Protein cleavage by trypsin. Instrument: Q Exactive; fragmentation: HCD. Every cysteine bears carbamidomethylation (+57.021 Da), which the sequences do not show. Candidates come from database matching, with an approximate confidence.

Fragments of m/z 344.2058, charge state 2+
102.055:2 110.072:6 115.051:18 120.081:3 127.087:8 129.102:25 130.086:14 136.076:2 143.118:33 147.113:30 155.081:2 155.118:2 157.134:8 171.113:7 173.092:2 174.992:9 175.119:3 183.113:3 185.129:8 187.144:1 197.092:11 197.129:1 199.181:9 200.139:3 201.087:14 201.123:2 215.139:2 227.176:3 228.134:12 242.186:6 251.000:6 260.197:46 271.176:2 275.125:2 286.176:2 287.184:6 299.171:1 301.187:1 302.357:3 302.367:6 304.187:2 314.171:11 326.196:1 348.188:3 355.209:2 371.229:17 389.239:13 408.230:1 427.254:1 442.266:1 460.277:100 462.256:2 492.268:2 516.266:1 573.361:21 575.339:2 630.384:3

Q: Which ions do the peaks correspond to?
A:
147.11,y1
260.20,y2
389.24,y3
460.28,y4
573.36,y5
287.18,y5²⁺
630.38,y6
115.05,b2
228.13,b3
299.17,b4
129.10,y1-H2O
130.09,y1-NH3
242.19,y2-H2O
371.23,y3-H2O
442.27,y4-H2O
200.14,a3
271.18,a4
143.12,GL-CO internal
157.13,LA-CO internal
171.11,GL internal
173.09,AE-CO internal
185.13,LA internal
201.09,AE internal
314.17,LAE internal
427.25,LAEL internal
102.06,immonium E

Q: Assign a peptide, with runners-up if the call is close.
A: GGLAELK, probability 0.99

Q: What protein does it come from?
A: Protein translocase subunit SecY (secY, A0A2S6FBB3), residues 15 to 21.